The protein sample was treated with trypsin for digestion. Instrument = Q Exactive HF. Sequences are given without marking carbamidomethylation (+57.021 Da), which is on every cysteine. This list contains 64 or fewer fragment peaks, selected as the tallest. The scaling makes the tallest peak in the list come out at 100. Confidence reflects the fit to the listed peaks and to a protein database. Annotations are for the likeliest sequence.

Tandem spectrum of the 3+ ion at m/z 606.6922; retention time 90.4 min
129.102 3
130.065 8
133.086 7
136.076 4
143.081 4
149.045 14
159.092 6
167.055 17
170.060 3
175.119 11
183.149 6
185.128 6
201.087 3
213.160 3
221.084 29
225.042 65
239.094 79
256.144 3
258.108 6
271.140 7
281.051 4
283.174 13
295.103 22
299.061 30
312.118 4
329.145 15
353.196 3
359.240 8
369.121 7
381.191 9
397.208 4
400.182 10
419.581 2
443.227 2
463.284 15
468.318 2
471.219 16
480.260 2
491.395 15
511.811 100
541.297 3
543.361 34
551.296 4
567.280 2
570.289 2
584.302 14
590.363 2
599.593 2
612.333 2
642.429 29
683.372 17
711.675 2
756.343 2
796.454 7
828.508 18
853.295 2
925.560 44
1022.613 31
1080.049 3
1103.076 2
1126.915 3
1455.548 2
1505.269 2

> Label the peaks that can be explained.
| m/z | ion |
|---|---|
| 143.081 | b2 |
| 159.092 | imm(W) |
| 175.119 | y1 |
| 185.128 | internal AI |
| 201.087 | internal EA |
| 213.160 | internal IV |
| 258.108 | internal QE |
| 271.140 | b3 |
| 329.145 | internal AQE |
| 359.240 | y3 |
| 381.191 | internal PPW |
| 400.182 | b4 |
| 443.227 | a5 |
| 463.284 | y8++ |
| 471.219 | b5 |
| 480.260 | internal PPWV |
| 511.811 | y9++ |
| 543.361 | y5 |
| 551.296 | internal PPWVA |
| 567.280 | b6-NH3 |
| 584.302 | b6 |
| 642.429 | y6 |
| 683.372 | b7 |
| 796.454 | b8 |
| 828.508 | y7 |
| 925.560 | y8 |
| 1022.613 | y9 |

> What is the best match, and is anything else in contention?
AAQEAIVLPPWVALAIR
Probability correct: 99%

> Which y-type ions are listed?
y1, y3, y5, y6, y7, y8 and y9.

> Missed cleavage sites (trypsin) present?
Zero.

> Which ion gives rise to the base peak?
m/z 511.811 represents y9++, namely the last 9 residues (PPWVALAIR), charge 2+.